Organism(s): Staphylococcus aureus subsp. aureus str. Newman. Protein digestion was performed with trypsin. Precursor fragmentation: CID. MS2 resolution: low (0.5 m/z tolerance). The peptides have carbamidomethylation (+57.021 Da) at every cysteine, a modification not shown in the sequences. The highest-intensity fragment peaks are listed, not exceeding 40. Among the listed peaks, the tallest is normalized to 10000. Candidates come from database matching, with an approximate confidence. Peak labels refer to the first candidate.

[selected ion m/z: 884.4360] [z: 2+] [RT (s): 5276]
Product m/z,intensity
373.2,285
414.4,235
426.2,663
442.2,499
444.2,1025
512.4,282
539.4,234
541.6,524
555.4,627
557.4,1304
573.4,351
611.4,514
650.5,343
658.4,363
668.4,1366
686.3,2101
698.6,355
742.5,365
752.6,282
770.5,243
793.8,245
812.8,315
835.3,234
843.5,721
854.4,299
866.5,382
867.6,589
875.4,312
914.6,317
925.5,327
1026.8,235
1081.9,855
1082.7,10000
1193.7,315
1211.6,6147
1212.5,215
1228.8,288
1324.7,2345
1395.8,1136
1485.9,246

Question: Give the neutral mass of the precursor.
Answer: Multiplying (m/z − 1.00728) by 2 gives a neutral mass of 1766.857 Da.

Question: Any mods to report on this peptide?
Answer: Yes: a heavy SILAC label on K18.

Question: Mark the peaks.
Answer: 611.4 [y6], 742.5 [y7 +M], 843.5 [y8 +T], 914.6 [y9 +A], 1082.7 [y11 +PA], 1211.6 [y12 +E], 1324.7 [y13 +I], 1395.8 [y14 +A], 698.6 [y14^2+], 373.2 [b4], 444.2 [b5 +A], 557.4 [b6 +I], 686.3 [b7 +E], 854.4 [b9 +PA], 925.5 [b10 +A], 1228.8 [b13 +TMA], 1193.7 [y12-H2O], 426.2 [b5-H2O], 539.4 [b6-H2O], 668.4 [b7-H2O], 658.4 [a7], 1212.5 [y12 isotope]

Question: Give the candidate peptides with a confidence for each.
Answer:
- DSGLAIEPAATMAEGAQK(+8.01): 99%

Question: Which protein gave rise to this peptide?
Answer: Succinate--CoA ligase [ADP-forming] subunit beta (sucC, A6QGE5), residues 363 to 380.

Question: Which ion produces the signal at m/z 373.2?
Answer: The ion at m/z 373.2 is b4, corresponding to the first 4 residues (DSGL), charge 1+.

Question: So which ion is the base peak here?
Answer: Peak m/z 1082.7 -> y11: the last 11 residues (PAATMAEGAQK), charge 1+.

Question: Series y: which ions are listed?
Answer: y6, y7, y8, y9, y11, y12, y13 and y14.